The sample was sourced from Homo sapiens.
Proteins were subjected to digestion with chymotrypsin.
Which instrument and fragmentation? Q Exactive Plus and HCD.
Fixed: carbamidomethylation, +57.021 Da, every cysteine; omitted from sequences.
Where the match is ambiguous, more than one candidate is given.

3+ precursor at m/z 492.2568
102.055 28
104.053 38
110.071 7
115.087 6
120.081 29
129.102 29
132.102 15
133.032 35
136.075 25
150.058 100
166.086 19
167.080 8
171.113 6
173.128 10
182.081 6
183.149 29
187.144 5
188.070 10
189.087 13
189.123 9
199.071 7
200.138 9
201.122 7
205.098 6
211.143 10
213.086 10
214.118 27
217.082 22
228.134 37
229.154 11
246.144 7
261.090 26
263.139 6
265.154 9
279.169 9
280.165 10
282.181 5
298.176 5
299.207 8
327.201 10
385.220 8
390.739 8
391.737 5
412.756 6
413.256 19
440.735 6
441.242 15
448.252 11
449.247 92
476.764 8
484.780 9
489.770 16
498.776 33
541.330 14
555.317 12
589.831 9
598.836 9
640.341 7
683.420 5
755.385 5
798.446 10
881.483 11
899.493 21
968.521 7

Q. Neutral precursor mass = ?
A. It is 1473.749 Da, since (m/z − 1.00728) × 3 gives that value.

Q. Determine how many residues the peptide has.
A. It contains 13 residues.

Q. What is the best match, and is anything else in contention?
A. GDKRIIDTPISEM
ID confidence: very strong
Alternatives: nothing close

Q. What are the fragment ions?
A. {"y1": 150.058, "imm(M)": 104.053, "b9 2+": 498.776, "imm(E)": 102.055, "y2-H2O": 261.090, "b8": 899.493, "b9-H2O 2+": 489.770, "b8-H2O 2+": 441.242, "b10 2+": 555.317, "b8-H2O": 881.483, "int PIS-H2O": 280.165, "b7": 798.446, "b11-H2O 2+": 589.831, "b11 2+": 598.836, "int PIS": 298.176, "b6": 683.420}

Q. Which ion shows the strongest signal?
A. mz=150.058; ion=y1; description=the last residue (M), charge 1+

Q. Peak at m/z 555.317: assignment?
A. m/z 555.317 = b10 2+; the first 10 residues (GDKRIIDTPI), charge 2+.

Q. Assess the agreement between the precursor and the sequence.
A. -0.8 ppm, based on a calculated m/z of 492.2572.